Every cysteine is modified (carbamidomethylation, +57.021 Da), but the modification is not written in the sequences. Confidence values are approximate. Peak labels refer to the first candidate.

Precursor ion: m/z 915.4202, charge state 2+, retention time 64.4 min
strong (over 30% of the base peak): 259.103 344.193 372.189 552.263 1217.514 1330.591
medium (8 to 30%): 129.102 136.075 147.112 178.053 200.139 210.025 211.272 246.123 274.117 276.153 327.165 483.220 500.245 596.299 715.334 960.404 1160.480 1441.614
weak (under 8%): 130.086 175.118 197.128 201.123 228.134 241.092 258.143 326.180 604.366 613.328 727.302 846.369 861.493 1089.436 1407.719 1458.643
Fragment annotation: y1 at 147.112; y2 at 276.153; y4 at 552.263; y5 at 715.334; y6 at 846.369; y7 at 960.404; y8 at 1089.436; y9 at 1160.480; y10 at 1217.514; y11 at 1330.591; y12 at 1458.643; b3 at 259.103; b4 at 372.189; b5 at 500.245; b6 at 613.328; y1-H2O at 129.102; y1-NH3 at 130.086; y2-H2O at 258.143; y12-NH3 at 1441.614; b3-H2O at 241.092; b5-NH3 at 483.220; b6-NH3 at 596.299; a4 at 344.193; internal NI-CO at 200.139; internal NI at 228.134; Y immonium at 136.075
Rank 1: GSNIQIGAENMYFEEK
Confidence: 0.99
Calculated monoisotopic mass: 1828.8302 Da
Share of listed intensity explained: 78%
Bond coverage: 12 of 15
Observed mass: 1828.826 Da
Residues whose order the peaks leave open: G1-N3, F13-E14

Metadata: Digestion of the proteins employed trypsin. Which instrument? Q Exactive HF.